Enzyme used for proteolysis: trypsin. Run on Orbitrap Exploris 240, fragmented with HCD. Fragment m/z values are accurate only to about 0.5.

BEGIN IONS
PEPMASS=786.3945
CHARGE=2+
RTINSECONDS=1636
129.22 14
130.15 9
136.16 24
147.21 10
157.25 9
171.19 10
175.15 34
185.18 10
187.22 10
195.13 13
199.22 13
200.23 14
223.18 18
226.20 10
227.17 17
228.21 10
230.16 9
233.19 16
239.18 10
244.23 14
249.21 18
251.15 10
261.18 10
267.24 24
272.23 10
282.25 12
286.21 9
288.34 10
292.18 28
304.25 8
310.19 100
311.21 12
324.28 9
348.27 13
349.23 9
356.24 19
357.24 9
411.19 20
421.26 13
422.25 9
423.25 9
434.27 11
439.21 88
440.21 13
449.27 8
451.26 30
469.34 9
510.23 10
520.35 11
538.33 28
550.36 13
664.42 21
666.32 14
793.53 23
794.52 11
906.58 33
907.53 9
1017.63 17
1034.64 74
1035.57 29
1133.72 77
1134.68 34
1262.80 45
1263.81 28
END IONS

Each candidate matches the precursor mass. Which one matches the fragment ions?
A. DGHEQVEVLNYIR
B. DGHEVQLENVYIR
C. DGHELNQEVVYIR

Candidate B.

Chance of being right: 99%
Fragment matches: y1 175.15; y2 288.34; y3 451.26; y4 550.36; y5 664.42; y6 793.53; y7 906.58; y8 1034.64; y9 1133.72; y10 1262.80; b3 310.19; b4 439.21; b5 538.33; b6 666.32; y1-H2O 157.25; y3-NH3 434.27; y8-NH3 1017.63; b3-H2O 292.18; b4-H2O 421.26; b5-H2O 520.35; a3 282.25; a4 411.19; a5 510.23; imm Y 136.16; b4 M+1 440.21; y6 M+1 794.52; y7 M+1 907.53; y8 M+1 1035.57; y9 M+1 1134.68; y10 M+1 1263.81